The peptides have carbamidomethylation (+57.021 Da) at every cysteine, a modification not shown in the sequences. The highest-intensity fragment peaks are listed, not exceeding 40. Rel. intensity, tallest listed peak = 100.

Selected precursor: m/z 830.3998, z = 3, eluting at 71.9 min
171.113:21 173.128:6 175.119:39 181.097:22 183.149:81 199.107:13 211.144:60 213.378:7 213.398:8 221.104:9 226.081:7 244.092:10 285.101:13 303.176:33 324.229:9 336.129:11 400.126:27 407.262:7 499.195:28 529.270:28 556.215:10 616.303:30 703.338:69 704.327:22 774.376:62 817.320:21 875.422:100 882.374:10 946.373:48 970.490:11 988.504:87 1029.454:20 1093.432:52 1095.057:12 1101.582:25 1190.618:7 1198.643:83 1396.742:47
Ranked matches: no reliable match
Precursor neutral mass: 2488.178 Da

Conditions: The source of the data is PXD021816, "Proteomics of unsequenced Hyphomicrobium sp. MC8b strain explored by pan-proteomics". Taxonomy: Hyphomicrobium sp. MC8b. Conditions of this sample: strain: MC8b; material: cells; medium: mineral minimal medium; time: exponential phase; genome: PRJEB40967. The enzyme used for digestion was trypsin. The mass spectrometer was Q Exactive HF.